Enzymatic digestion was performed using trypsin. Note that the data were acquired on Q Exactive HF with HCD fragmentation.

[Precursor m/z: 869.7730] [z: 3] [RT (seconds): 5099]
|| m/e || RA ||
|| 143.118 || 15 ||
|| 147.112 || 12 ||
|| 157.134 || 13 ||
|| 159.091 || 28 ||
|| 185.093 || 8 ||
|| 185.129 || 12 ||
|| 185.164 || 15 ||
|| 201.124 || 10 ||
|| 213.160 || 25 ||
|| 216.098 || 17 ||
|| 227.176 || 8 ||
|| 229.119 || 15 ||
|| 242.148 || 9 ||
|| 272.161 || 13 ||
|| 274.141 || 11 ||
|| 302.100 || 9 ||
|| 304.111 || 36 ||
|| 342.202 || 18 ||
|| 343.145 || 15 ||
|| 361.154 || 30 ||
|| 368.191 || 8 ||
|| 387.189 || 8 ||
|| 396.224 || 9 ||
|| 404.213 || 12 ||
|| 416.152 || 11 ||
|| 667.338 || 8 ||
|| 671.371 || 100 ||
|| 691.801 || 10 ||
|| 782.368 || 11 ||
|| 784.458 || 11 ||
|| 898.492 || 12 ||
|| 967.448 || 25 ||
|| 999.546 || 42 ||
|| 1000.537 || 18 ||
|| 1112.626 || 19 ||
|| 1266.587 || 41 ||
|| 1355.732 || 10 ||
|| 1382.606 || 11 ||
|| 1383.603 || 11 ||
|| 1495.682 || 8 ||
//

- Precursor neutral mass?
  The expression (m/z − 1.00728) × 3 evaluates to 2606.297 Da.

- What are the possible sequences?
  SELSHIDGQWNDLLTNIPAVQEK (prob. 0.99)

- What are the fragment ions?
  y1 = 147.112, immonium W = 159.091, int LS = 201.124, int TN = 216.098, int LL = 227.176, int ID = 229.119, int DLL = 342.202, y3-NH3 = 387.189, int NIPA = 396.224, y3 = 404.213, int WND = 416.152, b6 = 667.338, y6 = 671.371, b12++ = 691.801, b7 = 782.368, y7 = 784.458, y8 = 898.492, b9 = 967.448, y9 = 999.546, y10 = 1112.626, b12 = 1382.606, b12 iso1 = 1383.603, b13 = 1495.682

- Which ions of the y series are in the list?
  y1, y3, y6, y7, y8, y9 and y10.

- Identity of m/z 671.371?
  m/z 671.371 represents y6, namely the last 6 residues (PAVQEK), charge 1+.

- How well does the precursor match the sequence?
  Taking 869.7732 as the calculated m/z, the error equals -0.2 ppm.

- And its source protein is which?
  Spectrin repeat containing nuclear envelope protein 1 (SYNE1, F1MXF3), residues 1101 to 1123.